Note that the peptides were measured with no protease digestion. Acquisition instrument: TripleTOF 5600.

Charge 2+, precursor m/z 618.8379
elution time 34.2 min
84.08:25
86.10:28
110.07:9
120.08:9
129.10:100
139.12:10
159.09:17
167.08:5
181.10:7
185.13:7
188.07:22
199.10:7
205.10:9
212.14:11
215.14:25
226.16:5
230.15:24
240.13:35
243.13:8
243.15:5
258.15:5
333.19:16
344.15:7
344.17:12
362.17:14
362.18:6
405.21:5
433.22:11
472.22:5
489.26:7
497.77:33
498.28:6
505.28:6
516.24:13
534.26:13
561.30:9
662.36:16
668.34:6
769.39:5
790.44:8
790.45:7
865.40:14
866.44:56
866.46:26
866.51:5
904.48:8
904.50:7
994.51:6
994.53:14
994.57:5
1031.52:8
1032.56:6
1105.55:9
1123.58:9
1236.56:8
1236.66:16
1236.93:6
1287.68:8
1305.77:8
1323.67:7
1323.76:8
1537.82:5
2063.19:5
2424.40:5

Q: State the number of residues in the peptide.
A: 10 amino acid residues.

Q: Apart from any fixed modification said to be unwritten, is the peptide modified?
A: No, nothing to report.

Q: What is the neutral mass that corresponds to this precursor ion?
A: It comes to 1235.661 Da, via (m/z − 1.00728) × 2.

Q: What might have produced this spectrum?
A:
1) IEKPTYATKW [0.99]

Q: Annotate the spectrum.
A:
205.10 → y(1)
333.19 → y(2)
505.28 → y(4)
668.34 → y(5)
769.39 → y(6)
866.44 → y(7)
994.53 → y(8)
497.77 → y(8)^2
1123.58 → y(9)
243.13 → b(2)
904.48 → b(8)
1032.56 → b(9)
489.26 → y(8)-NH3^2
1105.55 → y(9)-H2O
215.14 → a(2)
1236.66 → precursor
362.17 → int(PTY)
84.08 → immonium K-NH3
86.10 → immonium L/I
159.09 → immonium W

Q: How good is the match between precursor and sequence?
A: Against the calculated m/z of 618.8348, the error is +5.0 ppm.